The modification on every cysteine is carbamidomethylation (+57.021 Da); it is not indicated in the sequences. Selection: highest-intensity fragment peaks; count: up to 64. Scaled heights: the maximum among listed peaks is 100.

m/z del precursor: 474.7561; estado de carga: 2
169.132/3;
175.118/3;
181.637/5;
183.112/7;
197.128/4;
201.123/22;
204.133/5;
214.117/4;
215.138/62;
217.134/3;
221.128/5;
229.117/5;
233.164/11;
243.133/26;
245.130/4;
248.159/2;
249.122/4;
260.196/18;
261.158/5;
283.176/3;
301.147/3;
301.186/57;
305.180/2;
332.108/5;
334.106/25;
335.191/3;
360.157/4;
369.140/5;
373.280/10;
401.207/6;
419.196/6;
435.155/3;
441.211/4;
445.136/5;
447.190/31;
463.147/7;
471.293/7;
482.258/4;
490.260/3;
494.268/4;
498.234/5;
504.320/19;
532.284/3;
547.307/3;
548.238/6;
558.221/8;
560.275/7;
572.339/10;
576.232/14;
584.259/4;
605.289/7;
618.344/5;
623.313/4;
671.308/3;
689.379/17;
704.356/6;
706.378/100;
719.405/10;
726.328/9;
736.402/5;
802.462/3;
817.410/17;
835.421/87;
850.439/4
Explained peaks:
706.378 → y6
835.421 → y7
215.138 → a2
447.190 → int(SDML)
243.133 → b2
334.106 → int(SDM)
504.320 → y4
260.196 → y2
817.410 → y7-H2O
576.232 → b5
373.280 → y3
558.221 → b5-H2O
463.147 → int(ESDM)
548.238 → a5
332.108 → int(ESD)
245.130 → int(ML)
360.157 → int(DML)
217.134 → int(ML-CO)
671.308 → b6-H2O
Candidate: IESDMLIK - very high, 98%
Molecular formula: C41H73N9O14S
Calculated monoisotopic mass: 947.4998 Da
Precursor mass error: -2.2 ppm
Matched intensity: 60%
Bond coverage: 5 of 7
Protein match: Putative Xaa-Pro aminopeptidase FRA1 (FRA1, Q07825)
Protein's organism: Saccharomyces cerevisiae
Observed mass: 947.498 Da
Order not fixed by the main ion series: S3-D4, I7-K8
Looks chimeric with: NFHNAIDEFSTK, 3+, precursor 474.89. Ions: y2 248.159, y3 335.191, y4 482.258, b5 584.259, y6 726.328

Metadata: Sample origin: Saccharomyces cerevisiae. Experimental condition: strain: BY4741; material: isolated vacuoles; genotype: vps35 deletion; time: stationary phase. Protease for the digest: trypsin. How were the spectra acquired? On Orbitrap Eclipse, using HCD.